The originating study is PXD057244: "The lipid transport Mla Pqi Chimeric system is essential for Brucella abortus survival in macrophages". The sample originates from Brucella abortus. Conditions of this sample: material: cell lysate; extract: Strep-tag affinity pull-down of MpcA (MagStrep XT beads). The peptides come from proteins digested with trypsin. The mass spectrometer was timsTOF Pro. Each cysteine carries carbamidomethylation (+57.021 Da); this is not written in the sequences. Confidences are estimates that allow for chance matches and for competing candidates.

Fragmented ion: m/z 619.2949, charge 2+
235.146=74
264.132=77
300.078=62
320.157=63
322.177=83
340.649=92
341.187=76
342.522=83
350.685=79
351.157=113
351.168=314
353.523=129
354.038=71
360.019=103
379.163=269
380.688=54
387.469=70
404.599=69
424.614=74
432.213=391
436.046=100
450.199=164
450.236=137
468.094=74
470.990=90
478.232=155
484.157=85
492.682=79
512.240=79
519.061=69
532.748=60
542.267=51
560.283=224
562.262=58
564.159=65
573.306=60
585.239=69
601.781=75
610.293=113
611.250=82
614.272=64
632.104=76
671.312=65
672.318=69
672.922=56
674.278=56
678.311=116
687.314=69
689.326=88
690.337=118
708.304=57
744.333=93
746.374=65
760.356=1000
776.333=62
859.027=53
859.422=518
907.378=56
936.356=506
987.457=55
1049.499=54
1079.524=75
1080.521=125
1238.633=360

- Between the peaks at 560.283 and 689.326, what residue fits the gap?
  The interval measures 129.043 and matches glutamate (E), residue mass 129.043.

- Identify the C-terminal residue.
  Residue: lysine (K).

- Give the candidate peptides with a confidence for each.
  SAGYVAEQGNNK, 99%

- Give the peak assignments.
  351.17 is a4, 379.16 is b4, 380.69 is y7 2+, 432.21 is y4, 450.24 is a5, 478.23 is b5, 560.28 is y5, 610.29 is p-H2O 2+, 671.31 is y6-H2O, 678.31 is b7, 689.33 is y6, 760.36 is y7, 859.42 is y8, 1079.52 is y10

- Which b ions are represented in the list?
  b4, b5 and b7.

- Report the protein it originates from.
  ATP synthase protein I (BruAb1_0406, Q57EY1), residues 112 to 123.

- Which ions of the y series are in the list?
  y4, y5, y6, y7, y8 and y10.